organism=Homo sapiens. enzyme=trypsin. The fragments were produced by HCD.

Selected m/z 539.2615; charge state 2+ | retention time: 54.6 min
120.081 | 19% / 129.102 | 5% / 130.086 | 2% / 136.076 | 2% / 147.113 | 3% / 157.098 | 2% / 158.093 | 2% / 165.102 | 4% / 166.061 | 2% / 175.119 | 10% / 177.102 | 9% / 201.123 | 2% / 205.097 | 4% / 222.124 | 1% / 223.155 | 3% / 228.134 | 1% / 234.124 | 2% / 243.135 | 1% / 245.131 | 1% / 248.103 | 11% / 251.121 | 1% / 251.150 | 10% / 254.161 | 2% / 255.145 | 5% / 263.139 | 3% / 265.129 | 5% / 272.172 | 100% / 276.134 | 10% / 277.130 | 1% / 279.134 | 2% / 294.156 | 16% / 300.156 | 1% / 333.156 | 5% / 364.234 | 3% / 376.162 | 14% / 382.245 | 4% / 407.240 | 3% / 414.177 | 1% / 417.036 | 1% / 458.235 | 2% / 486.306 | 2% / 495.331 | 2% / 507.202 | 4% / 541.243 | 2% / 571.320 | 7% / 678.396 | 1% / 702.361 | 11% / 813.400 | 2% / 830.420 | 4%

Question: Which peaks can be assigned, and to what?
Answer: 175.12 is y1 +R, 272.17 is y2 +P, 458.24 is y4 +AD, 571.32 is y5 +L, 702.36 is y6 +M, 830.42 is y7 +Q, 248.10 is b2 +[Carbamyl]-GF, 376.16 is b3 +Q, 507.20 is b4 +M, 158.09 is y1-NH3, 254.16 is y2-H2O, 255.15 is y2-NH3, 813.40 is y7-NH3, 245.13 is internal ML, 276.13 is internal FQ, 300.16 is internal LAD, 120.08 is imm(F)

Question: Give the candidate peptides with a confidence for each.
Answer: [Carbamyl]-GFQMLADPR (99%)

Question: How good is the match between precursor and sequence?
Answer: From the calculated m/z, 539.2609, an error of +1.1 ppm follows.